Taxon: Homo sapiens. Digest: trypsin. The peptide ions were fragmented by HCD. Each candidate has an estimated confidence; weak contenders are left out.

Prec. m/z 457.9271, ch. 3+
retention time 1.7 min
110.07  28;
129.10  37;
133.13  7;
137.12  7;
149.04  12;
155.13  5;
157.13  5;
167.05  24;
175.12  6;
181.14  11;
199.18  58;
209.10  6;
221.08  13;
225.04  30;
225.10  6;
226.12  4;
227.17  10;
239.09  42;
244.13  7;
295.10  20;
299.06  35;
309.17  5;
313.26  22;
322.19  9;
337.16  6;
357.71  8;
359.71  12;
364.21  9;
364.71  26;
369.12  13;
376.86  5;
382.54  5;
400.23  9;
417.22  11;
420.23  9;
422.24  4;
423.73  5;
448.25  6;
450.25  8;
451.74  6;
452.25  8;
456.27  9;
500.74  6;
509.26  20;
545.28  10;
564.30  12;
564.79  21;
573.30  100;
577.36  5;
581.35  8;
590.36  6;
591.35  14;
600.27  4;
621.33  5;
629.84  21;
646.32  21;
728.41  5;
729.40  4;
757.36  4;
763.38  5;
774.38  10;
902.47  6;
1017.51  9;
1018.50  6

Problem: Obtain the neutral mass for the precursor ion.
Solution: 1370.759 Da [(m/z − 1.00728) × 3].

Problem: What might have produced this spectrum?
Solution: LIKDKQTQQNR
Certainty: almost certain, 99%
Also possible: none close

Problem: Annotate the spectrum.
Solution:
- 175.12: y1
- 417.22: y3
- 545.28: y4
- 646.32: y5
- 774.38: y6
- 902.47: y7
- 451.74: y7++
- 1017.51: y8
- 509.26: y8++
- 573.30: y9++
- 382.54: y9+++
- 629.84: y10++
- 420.23: y10+++
- 227.17: b2
- 757.36: y6-NH3
- 500.74: y8-NH3++
- 564.30: y9-H2O++
- 564.79: y9-NH3++
- 621.33: y10-NH3++
- 199.18: a2
- 452.25: precursor-NH3+++